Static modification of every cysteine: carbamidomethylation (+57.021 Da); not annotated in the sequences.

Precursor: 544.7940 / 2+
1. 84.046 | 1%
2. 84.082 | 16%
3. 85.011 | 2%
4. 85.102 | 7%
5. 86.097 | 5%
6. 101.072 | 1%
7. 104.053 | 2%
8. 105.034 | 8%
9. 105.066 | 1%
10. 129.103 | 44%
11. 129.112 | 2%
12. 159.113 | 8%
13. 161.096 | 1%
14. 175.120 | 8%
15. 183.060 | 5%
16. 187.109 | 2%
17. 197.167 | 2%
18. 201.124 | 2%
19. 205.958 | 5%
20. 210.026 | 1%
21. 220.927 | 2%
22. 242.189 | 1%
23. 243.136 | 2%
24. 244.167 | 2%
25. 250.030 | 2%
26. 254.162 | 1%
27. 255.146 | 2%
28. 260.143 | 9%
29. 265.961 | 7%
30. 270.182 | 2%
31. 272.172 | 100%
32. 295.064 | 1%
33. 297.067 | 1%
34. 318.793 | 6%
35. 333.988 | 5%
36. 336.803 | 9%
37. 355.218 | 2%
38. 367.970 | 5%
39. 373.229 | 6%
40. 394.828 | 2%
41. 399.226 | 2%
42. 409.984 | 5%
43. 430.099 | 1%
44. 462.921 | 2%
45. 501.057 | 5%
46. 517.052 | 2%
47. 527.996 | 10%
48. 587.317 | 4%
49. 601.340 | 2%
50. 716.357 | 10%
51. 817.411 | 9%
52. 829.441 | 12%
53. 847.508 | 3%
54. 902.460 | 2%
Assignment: MKIEVTDPR
Estimated probability: 0.99
Modifications: none; Share of listed intensity explained: 54%; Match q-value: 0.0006; Protein: RRM domain-containing protein (Tc00.1047053508689.20, Q4CUG4); Measured neutral mass: 1087.573 Da; Order not fixed by the main ion series: M1-K2, T6-D7
Peak assignments: Imm-E-H2O at 84.046, Imm-K-NH3 at 84.082, Imm-L/I at 86.097, Imm-M at 104.053, y1 at 175.120, VT internal at 201.124, KI internal at 242.189, IE internal at 243.136, y2-H2O at 254.162, y2-NH3 at 255.146, b2 at 260.143, y2 at 272.172, b3-H2O at 355.218, b3 at 373.229, y5 at 587.317, b5 at 601.340, y6 at 716.357, b7 at 817.411, y7 at 829.441

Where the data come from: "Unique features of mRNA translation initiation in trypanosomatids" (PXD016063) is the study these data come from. Species listed for the study: Leishmania tarentolae and Trypanosoma cruzi strain CL Brener. enzyme=trypsin. Instrument used: Q Exactive.